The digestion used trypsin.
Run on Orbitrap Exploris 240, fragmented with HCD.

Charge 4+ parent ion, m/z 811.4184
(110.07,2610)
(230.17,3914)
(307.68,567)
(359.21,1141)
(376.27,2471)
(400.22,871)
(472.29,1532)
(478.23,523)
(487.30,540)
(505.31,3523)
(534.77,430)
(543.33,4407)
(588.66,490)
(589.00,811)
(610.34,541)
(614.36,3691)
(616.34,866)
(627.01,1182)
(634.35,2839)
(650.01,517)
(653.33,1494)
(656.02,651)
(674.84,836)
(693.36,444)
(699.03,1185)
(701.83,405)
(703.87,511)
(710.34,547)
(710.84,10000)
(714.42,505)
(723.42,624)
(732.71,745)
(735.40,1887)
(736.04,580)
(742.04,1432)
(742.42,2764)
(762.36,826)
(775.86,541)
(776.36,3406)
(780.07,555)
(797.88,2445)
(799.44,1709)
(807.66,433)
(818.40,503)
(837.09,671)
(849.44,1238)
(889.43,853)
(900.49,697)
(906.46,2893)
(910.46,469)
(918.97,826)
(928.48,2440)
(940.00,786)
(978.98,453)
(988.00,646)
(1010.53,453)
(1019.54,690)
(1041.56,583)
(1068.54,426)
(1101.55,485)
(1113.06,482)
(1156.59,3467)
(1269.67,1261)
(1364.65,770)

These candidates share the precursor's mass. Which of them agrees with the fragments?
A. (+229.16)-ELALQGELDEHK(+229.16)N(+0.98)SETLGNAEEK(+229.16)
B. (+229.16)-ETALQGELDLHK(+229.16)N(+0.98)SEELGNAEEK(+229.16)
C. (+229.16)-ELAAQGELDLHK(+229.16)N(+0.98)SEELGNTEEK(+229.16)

C, which is (+229.16)-ELAAQGELDLHK(+229.16)N(+0.98)SEELGNTEEK(+229.16). b and y ions matched to peaks: 7 for A, 6 for B and 27 for C.

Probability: 99%
Peak identities: 376.27 [y1], 505.31 [y2], 634.35 [y3], 735.40 [y4], 849.44 [y5], 906.46 [y6], 1019.54 [y7], 1364.65 [y10], 918.97 [y12 2+], 1101.55 [y15 2+], 359.21 [b1], 472.29 [b2], 543.33 [b3], 614.36 [b4], 742.42 [b5], 799.44 [b6], 928.48 [b7], 1041.56 [b8], 1156.59 [b9], 1269.67 [b10], 703.87 [b11 2+], 588.66 [b12 3+], 940.00 [b13 2+], 627.01 [b13 3+], 656.02 [b14 3+], 699.03 [b15 3+], 742.04 [b16 3+], 487.30 [y2-H2O], 616.34 [y3-H2O], 889.43 [y6-NH3], 910.46 [y12-NH3 2+], 978.98 [y13-NH3 2+], 714.42 [a5], 900.49 [a7], 610.34 [internal HK(+229.16)N(+0.98)], 723.42 [internal DLHK(+229.16)], 110.07 [imm(H)], 230.17 [tag ion], 589.00 [b12 3+ isotope]